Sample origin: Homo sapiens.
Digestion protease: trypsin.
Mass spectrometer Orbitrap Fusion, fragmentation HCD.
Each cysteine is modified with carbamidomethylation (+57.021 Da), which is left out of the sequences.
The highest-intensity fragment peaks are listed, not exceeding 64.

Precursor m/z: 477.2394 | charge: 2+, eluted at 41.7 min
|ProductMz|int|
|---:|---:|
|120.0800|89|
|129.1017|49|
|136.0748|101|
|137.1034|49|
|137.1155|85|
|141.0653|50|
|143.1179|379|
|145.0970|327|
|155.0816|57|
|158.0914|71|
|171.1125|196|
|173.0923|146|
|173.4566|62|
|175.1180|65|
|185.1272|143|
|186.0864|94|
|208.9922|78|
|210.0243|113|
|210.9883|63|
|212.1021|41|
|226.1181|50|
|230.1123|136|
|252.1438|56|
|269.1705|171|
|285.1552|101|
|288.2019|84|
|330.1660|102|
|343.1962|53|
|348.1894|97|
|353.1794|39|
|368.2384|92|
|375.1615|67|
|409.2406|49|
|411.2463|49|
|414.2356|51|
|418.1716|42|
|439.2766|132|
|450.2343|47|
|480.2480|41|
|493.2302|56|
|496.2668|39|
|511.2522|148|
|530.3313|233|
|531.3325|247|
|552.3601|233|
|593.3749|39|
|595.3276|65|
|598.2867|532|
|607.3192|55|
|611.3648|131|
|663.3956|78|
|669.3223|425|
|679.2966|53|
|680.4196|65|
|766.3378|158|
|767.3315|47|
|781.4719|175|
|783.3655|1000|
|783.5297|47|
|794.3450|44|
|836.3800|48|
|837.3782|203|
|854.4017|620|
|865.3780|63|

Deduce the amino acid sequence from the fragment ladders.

Charge 2+ and m/z 477.2394 put the neutral mass of the precursor at 952.464 Da.

Start at 19.018 (water plus a proton) and follow the y series from the C-terminus:
y1 185.1272: +166.1094 = R(+10.01)
y2 348.1894: +163.0622 = Y
y3 511.2522: +163.0628 = Y
y4 598.2867: +87.0345 = S
y5 669.3223: +71.0356 = A
y6 783.3655: +114.0432 = N
y7 854.4017: +71.0362 = A
MH+ - last y ion: 99.07 = V

From a start of one proton (1.007), the b ions read from the N-terminal end:
b2 171.1125: +170.1052 = tentatively A + V, or G + L/I, order unknown
b3 285.1552: +114.0427 = N

The matched peptide is VANASYYR[Label:13C(6)15N(4)], calculated mass 952.464 Da.

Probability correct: 99%
Labelled peaks: 136.0748 is immonium Y; 143.1179 is a2; 158.0914 is internal AN-28; 171.1125 is b2; 185.1272 is y1; 186.0864 is internal AN; 285.1552 is b3; 348.1894 is y2; 511.2522 is y3; 598.2867 is y4; 669.3223 is y5; 766.3378 is y6-17; 783.3655 is y6; 837.3782 is y7-17; 854.4017 is y7